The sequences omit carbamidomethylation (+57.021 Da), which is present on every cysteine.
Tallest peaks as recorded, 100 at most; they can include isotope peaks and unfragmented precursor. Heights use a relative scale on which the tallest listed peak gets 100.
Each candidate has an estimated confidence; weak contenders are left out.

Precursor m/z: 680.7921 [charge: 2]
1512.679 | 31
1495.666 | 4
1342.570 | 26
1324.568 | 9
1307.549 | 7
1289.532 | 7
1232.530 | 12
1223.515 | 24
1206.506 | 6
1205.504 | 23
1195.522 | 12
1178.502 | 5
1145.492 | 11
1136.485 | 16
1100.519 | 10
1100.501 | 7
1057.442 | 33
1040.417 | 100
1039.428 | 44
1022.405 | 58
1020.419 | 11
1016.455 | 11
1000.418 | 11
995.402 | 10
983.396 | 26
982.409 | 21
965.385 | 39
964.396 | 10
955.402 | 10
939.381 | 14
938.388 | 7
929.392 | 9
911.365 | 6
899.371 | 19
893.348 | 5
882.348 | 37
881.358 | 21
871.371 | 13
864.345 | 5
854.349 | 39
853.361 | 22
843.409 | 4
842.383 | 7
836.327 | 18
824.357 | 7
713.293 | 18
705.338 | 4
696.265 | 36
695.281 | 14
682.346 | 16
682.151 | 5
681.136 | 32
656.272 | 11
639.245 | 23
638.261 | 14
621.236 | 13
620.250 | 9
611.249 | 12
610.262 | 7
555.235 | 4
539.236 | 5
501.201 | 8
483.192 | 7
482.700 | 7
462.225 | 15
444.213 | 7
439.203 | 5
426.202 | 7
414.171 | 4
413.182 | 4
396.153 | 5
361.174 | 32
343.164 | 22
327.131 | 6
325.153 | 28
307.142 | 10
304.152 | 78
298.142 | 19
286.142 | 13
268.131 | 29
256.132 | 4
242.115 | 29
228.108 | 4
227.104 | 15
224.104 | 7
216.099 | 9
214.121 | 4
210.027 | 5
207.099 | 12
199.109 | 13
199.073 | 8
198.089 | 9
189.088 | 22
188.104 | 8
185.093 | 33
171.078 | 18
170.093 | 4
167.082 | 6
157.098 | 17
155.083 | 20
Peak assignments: 207.099 y2, 304.152 y3, 361.174 y4, 462.225 y5, 842.383 y8, 1016.455 y10, 1145.492 y11, 1232.530 y12, 216.099 b2, 656.272 b6, 713.293 b7, 899.371 b8, 1000.418 b9, 1057.442 b10, 189.088 y2-H2O, 286.142 y3-H2O, 343.164 y4-H2O, 444.213 y5-H2O, 198.089 b2-H2O, 199.073 b2-NH3, 327.131 b3-H2O, 414.171 b4-H2O, 501.201 b5-H2O, 638.261 b6-H2O, 639.245 b6-NH3, 695.281 b7-H2O, 696.265 b7-NH3, 881.358 b8-H2O, 882.348 b8-NH3, 982.409 b9-H2O, 983.396 b9-NH3, 1039.428 b10-H2O, 1040.417 b10-NH3, 1136.485 b11-H2O, 1223.515 b12-H2O, 188.104 a2, 871.371 a8, 155.083 internal GP, 157.098 internal PS-CO, 167.082 internal PS-H2O, 185.093 internal PS, 224.104 internal GPS-H2O, 242.115 internal GPS, 256.132 internal TGP
Peptide: QSESSHGWTGPST
Estimated confidence: 99%
Competing matches: -
Modified residues: none
Mass error: +0.4 ppm
Matched intensity: 56%
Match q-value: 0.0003
Order not shown by the fragments: S12-T13

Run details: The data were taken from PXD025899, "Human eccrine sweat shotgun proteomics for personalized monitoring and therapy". Material from Homo sapiens was analysed. The protease used was trypsin. The mass spectrometer was Q Exactive Plus. Where isotope peaks gave a fragment's charge, it was converted to its singly charged m/z.